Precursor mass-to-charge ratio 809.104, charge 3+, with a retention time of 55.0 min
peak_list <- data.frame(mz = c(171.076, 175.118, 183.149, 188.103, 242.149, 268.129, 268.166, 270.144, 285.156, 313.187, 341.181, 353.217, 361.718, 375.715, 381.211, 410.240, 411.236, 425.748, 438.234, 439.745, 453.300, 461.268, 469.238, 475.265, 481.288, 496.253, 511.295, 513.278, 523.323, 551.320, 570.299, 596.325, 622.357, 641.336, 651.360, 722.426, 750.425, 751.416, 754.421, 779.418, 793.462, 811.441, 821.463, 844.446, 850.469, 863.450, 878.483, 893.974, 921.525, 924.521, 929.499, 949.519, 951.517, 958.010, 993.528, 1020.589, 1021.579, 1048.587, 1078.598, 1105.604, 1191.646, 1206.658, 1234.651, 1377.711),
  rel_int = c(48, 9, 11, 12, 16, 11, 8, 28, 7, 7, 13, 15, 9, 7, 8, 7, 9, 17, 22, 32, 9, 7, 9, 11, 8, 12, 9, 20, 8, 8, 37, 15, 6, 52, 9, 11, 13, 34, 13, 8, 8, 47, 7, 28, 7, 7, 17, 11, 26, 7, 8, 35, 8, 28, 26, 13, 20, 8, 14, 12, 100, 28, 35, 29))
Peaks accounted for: 175.118 is y1 +R, 570.299 is y6, 641.336 is y7 +A, 754.421 is y8 +I, 811.441 is y9 +G, 924.521 is y10 +L, 1021.579 is y11 +P, 511.295 is y11++, 1078.598 is y12 +G, 513.278 is b5, 496.253 is b5-NH3, 242.149 is int GIA, 268.129 is int GPP[Oxidation], 268.166 is int GLP, 285.156 is int GVAG
Likeliest peptide: GERGLPGVAGAVGEPGPLGIAGPP[Oxidation]GAR (confidence 35%)

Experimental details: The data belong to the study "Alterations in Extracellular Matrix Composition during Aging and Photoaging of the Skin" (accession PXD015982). Derived from Homo sapiens. Experimental condition: material: skin, hip; extract: insoluble ECM fraction (CNBr digest). The proteins were cleaved with trypsin. Tandem mass spectra were obtained on LTQ Orbitrap Velos.